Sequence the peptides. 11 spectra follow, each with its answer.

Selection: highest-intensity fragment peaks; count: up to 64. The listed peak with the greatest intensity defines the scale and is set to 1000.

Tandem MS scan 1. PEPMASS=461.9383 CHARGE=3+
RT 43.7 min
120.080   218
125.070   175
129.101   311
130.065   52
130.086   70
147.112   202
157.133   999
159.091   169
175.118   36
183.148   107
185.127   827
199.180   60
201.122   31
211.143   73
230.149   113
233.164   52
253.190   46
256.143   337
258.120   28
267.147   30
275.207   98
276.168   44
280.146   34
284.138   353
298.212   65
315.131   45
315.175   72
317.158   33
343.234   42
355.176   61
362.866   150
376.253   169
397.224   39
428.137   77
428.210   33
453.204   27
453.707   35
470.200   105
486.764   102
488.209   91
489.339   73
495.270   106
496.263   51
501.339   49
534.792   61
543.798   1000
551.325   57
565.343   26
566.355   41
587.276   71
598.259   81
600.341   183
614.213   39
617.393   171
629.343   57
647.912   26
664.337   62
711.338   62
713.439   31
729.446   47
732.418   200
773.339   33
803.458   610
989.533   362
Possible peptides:
- ALLPWADGAITKK (99%)
Molecular formula: C65H106N16O17 | Order not shown by the fragments: A1-L2, G8-A9
Fragment annotation: y1 (147.112); y2 (275.207); y3 (376.253); y4 (489.339); y6 (617.393); y7 (732.418); y8 (803.458); y9 (989.533); y9(2+) (495.270); y10(2+) (543.798); y10(3+) (362.866); y11(2+) (600.341); b2 (185.127); b3 (298.212); y1-H2O (129.101); y1-NH3 (130.086); y9-NH3(2+) (486.764); y10-H2O(2+) (534.792); a2 (157.133); int(LP-CO) (183.148); int(LP) (211.143); int(TK) (230.149); int(PW-CO) (256.143); int(WA) (258.120); int(PW) (284.138); int(ITK) (343.234); int(PWA) (355.176); int(LPW) (397.224); int(PWAD) (470.200); int(PWADGA) (598.259); imm(W) (159.091)

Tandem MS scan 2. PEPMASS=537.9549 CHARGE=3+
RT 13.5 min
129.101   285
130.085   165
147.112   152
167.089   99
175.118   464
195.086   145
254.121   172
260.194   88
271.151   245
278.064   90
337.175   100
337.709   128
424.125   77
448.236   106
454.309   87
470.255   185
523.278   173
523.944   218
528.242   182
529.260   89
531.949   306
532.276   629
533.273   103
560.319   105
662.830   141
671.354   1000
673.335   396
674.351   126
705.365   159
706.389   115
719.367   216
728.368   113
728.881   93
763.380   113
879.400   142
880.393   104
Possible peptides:
- NRPQTSVRPQC[Carbamidomethyl]LR (90%)
Molecular formula: C65H114N26O20S | Order not shown by the fragments: N1-R2, P3-R8, P9-Q10
Fragment annotation: y1 (175.118); y3 (448.236); y5 (673.335); y5(2+) (337.175); y11(2+) (671.354); b2 (271.151); b8(2+) (470.255); b11(2+) (662.830); b12(2+) (719.367); b2-NH3 (254.121); precursor-H2O(3+) (531.949); precursor-NH3(3+) (532.276)

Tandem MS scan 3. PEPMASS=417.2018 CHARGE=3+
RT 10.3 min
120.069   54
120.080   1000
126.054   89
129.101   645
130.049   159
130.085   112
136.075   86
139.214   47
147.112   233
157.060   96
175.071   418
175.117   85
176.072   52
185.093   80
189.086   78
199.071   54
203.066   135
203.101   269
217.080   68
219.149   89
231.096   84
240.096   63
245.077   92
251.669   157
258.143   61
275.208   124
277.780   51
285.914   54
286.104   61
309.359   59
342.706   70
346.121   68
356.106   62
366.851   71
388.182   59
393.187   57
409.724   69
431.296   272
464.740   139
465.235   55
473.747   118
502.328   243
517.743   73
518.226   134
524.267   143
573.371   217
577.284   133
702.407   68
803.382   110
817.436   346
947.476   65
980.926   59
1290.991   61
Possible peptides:
- DSTEDEAAGVKK (99%)
Molecular formula: C50H84N14O23 | Order not shown by the fragments: D1-S2, G9-V10
Fragment annotation: y1 (147.112); y2 (275.208); y4 (431.296); y5 (502.328); y5(2+) (251.669); y6 (573.371); y7 (702.407); y8 (817.436); y9(2+) (473.747); y10(2+) (524.267); b2 (203.066); y1-H2O (129.101); y1-NH3 (130.085); y7-H2O(2+) (342.706); y9-H2O(2+) (464.740); y9-NH3(2+) (465.235); b3-H2O (286.104); a2 (175.071); int(TED) (346.121); a2 M+1 (176.072)

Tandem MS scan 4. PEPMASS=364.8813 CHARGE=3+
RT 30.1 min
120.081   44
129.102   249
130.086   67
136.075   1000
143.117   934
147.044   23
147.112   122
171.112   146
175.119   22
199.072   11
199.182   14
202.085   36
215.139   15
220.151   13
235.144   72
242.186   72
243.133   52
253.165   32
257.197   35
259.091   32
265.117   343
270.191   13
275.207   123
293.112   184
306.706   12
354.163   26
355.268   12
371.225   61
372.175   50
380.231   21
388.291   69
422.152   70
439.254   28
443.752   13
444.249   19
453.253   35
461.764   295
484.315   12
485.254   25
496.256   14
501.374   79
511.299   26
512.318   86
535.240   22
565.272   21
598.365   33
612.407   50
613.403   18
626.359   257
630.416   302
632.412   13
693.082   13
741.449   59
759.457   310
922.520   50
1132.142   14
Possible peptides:
- AVYEELLKK (99%)
Molecular formula: C51H85N11O15 | Order not shown by the fragments: none
Fragment annotation: y1 (147.112); y2 (275.207); y3 (388.291); y4 (501.374); y5 (630.416); y6 (759.457); y6(2+) (380.231); y7 (922.520); y7(2+) (461.764); y8(2+) (511.299); b2 (171.112); y1-H2O (129.102); y1-NH3 (130.086); y2-H2O (257.197); y5-H2O (612.407); y5-H2O(2+) (306.706); y6-H2O (741.449); y6-H2O(2+) (371.225); y7-NH3(2+) (453.253); a2 (143.117); int(EL-CO) (215.139); int(LK) (242.186); int(EL) (243.133); int(EE) (259.091); int(YE-CO) (265.117); int(YE) (293.112); int(EEL-H2O) (354.163); int(LLK) (355.268); int(EEL) (372.175); int(YEE) (422.152); int(ELLK) (484.315); int(YEEL) (535.240); imm(Y) (136.075)

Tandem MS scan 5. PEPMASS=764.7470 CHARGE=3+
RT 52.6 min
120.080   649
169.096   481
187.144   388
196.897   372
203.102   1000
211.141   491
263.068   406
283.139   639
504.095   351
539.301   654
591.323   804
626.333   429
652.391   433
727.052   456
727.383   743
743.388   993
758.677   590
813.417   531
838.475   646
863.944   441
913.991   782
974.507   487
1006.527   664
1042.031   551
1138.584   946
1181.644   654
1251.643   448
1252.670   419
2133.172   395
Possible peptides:
- IPANAVTIEMAPHSLM[Oxidation]QAILR (90%)
Molecular formula: C100H170N28O29S2 | Order not shown by the fragments: I1-P2, A3-V6, I8-M10, P12-R21
Fragment annotation: y10 (1181.644); y10(2+) (591.323); y11 (1252.670); y14(2+) (813.417); y15(2+) (863.944); b2 (211.141)

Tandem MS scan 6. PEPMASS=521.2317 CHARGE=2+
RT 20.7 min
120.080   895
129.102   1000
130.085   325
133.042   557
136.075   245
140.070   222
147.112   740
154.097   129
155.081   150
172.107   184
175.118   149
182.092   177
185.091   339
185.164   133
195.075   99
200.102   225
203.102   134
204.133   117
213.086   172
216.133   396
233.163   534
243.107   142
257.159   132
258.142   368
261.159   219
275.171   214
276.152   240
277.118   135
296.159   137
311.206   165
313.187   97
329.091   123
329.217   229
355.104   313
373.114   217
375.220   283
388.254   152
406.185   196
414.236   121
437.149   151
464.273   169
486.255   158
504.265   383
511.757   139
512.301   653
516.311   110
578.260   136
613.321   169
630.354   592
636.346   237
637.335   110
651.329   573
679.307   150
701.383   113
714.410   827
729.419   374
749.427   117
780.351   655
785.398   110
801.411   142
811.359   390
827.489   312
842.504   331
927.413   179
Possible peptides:
- ETC[Carbamidomethyl]FEVEK (99%)
Molecular formula: C44H68N10O17S | Order not shown by the fragments: E1-T2
Fragment annotation: y1 (147.112); y2 (276.152); y3 (375.220); y4 (504.265); y5 (651.329); y6 (811.359); y6(2+) (406.185); y1-H2O (129.102); y1-NH3 (130.085); y2-H2O (258.142); y4-H2O (486.255); b2-H2O (213.086); b3-H2O (373.114); a2 (203.102); int(C[Carbamidomethyl]FE) (437.149); imm(F) (120.080); imm(C(cam)) (133.042)

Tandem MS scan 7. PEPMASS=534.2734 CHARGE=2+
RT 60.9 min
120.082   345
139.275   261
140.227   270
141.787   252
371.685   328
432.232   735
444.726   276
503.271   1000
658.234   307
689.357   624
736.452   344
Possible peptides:
- [Gln->pyro-Glu]-QLGPWAAWR (90%)
Molecular formula: C52H70N14O11 | Order not shown by the fragments: Q1-P4, A7-R9
Fragment annotation: y3 (432.232); y4 (503.271); y5 (689.357)

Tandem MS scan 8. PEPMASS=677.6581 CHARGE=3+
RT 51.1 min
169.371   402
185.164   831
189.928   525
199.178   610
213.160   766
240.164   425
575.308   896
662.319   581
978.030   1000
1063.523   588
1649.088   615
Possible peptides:
- IVSFTC[Carbamidomethyl]PYC[Carbamidomethyl]NITGLTER (90%)
Molecular formula: C88H139N23O28S2 | Order not shown by the fragments: I1-V2, S3-C6, P7-Y8, C9-T12, G13-R17
Fragment annotation: y5 (575.308); y9 (1063.523); y11(2+) (662.319); b2 (213.160); a2 (185.164)

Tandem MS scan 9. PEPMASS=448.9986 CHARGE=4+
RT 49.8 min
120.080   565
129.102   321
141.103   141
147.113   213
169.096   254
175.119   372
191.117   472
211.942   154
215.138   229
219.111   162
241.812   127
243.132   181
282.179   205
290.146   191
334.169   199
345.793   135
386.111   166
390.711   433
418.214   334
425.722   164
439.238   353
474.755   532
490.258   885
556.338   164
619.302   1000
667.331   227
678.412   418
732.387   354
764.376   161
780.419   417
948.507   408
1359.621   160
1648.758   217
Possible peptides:
- KC[Carbamidomethyl]HAAVIPALLESLDR (99%)
Molecular formula: C78H133N23O23S | Order not shown by the fragments: K1-V6, S13-L14
Fragment annotation: y1 (175.119); y2 (290.146); y4 (490.258); y5 (619.302); y6 (732.387); b6 (667.331); b6(2+) (334.169); b7 (780.419); b7(2+) (390.711); b8(2+) (439.238); b9 (948.507); b9(2+) (474.755); int(PA-CO) (141.103); int(PA) (169.096); int(LE-CO) (215.138); int(LE) (243.132); int(IPA) (282.179)

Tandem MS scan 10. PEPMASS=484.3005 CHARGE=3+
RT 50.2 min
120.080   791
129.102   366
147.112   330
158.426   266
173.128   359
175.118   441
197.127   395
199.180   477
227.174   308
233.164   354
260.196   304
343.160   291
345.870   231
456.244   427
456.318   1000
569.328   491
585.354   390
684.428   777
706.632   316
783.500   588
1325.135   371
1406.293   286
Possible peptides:
- ILVNEVVVEPVIK (99%)
Molecular formula: C68H119N15O19 | Order not shown by the fragments: V3-E5, P10-V11
Fragment annotation: y1 (147.112); y2 (260.196); y4 (456.318); y5 (585.354); y6 (684.428); y7 (783.500); b2 (227.174); b5 (569.328); y1-H2O (129.102); a2 (199.180); int(PV) (197.127); int(VNE) (343.160); int(LVNE) (456.244)

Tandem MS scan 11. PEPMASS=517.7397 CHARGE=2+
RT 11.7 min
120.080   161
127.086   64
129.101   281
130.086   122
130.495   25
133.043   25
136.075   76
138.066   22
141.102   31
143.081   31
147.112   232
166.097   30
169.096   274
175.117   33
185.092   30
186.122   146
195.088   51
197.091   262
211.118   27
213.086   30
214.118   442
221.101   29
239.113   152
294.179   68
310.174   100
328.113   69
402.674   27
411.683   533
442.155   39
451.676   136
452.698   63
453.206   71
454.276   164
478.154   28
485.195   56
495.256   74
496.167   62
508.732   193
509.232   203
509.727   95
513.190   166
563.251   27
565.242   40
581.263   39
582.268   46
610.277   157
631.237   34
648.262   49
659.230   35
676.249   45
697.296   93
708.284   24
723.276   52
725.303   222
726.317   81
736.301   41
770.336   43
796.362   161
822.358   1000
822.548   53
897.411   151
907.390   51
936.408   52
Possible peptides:
- HTVDQC[Carbamidomethyl]FK (99%)
Molecular formula: C44H67N13O14S | Order not shown by the fragments: none
Fragment annotation: y1 (147.112); y2 (294.179); y4 (582.268); y5 (697.296); y6 (796.362); y7 (897.411); b2 (239.113); b4 (453.206); b5 (581.263); y1-H2O (129.101); y1-NH3 (130.086); y4-NH3 (565.242); b2-H2O (221.101); b5-H2O (563.251); a2 (211.118); precursor-H2O(2+) (508.732); imm(F) (120.080); imm(C(cam)) (133.043); precursor-H2O(2+) M+1 (509.232)

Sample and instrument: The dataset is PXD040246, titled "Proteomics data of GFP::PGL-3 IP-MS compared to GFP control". Sample source (organism): Caenorhabditis elegans. Sample conditions: material: embryos; treatment: heat stress (26 °C); extract: GFP-Trap immunoprecipitation. The peptides result from digestion with trypsin. The measurements used Orbitrap Exploris 480 as the mass spectrometer and HCD for fragmentation.